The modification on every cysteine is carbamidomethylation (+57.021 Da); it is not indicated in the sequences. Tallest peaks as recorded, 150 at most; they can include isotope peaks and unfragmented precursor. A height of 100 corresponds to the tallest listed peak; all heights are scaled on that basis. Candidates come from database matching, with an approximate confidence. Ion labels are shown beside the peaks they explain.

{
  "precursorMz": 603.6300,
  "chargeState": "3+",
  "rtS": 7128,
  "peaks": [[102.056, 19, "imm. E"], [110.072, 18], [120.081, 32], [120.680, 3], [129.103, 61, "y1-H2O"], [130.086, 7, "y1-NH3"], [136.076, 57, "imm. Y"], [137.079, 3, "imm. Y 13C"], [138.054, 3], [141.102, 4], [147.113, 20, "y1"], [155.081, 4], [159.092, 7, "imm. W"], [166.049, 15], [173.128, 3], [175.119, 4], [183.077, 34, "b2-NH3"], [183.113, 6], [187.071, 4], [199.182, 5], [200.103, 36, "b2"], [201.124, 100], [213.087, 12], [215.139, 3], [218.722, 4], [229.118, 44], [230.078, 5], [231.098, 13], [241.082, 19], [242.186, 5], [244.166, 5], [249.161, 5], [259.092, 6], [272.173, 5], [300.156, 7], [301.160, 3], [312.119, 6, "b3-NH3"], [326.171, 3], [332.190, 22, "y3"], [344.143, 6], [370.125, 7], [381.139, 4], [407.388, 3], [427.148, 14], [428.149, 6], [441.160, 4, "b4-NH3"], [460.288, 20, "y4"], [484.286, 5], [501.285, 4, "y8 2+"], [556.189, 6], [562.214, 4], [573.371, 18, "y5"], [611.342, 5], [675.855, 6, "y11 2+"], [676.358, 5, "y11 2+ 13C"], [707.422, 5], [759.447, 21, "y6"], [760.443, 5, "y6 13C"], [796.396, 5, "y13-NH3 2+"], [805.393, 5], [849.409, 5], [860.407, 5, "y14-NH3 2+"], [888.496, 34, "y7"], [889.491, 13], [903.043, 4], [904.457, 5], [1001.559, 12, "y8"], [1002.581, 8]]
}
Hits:
* AQEEADYIEWLKGQK via the M+1 peak, probability 90%
Modifications: none | Formula: C81H122N20O27 | Intensity explained: 48% | Bond coverage: 9 of 14 | Source protein: Protein KRI1 homolog (KRI1, Q8N9T8) | Protein positions: 196-210

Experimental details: The sample comes from Homo sapiens. The sample: material: peripheral blood mononuclear cells; treatment: inflammatory stimulation plus dexamethasone; extract: nuclear proteins; method: Q Exactive LC-MS/MS. Proteins were cut into peptides with trypsin. How were the ions fragmented? By HCD.